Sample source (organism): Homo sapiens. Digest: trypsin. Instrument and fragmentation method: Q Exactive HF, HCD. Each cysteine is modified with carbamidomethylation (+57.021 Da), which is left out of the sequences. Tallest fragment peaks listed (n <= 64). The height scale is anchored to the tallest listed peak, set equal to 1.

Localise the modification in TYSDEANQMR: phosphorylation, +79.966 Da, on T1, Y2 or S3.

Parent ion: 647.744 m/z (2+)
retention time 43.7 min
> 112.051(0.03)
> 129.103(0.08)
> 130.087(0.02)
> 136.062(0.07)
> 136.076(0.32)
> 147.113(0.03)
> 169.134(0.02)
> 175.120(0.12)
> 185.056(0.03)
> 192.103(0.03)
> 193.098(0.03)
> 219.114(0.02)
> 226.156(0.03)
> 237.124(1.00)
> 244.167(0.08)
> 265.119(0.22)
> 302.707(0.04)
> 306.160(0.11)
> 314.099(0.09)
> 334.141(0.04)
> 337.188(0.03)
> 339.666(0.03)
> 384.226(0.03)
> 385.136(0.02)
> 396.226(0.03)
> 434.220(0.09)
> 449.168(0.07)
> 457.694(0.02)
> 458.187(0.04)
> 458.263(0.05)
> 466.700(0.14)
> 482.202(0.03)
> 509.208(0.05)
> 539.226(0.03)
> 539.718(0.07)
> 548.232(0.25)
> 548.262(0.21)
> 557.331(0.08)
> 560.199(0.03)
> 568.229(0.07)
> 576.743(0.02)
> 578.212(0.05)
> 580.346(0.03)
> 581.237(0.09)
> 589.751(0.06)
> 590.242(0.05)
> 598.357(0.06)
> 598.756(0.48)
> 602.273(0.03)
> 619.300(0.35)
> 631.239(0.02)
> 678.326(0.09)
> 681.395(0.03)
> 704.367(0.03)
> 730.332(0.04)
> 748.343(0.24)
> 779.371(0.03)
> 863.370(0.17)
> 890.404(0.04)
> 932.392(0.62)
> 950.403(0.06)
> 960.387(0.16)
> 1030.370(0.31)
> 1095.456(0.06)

The site is S3: TYS(+79.97)DEANQMR. Compatible with b(2)+ at 265.119 and y(8)+ at 1030.370: S3. Not compatible: Y2. S3, not T1, is consistent with b(2)+ at 265.119 and y(8)+ at 1030.370.

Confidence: 99%
Fragment assignments: 237.124 [a(2)+], 932.392 [y(8)-H3PO4+], 598.756 [p-H3PO4++], 619.300 [y(5)+], 136.076 [imm. Y], 1030.370 [y(8)+], 548.232 [y(9)-H3PO4++], 748.343 [y(6)+], 265.119 [b(2)+], 548.262 [y(4)+], 863.370 [y(7)+], 466.700 [y(8)-H3PO4++], 175.120 [y(1)+], 306.160 [y(2)+], 434.220 [y(3)+], 449.168 [b(4)-H3PO4+], 1095.456 [y(9)-H3PO4+], 578.212 [b(5)-H3PO4+], 334.141 [b(3)-H3PO4+], 730.332 [y(6)-H2O+], 602.273 [y(5)-NH3+]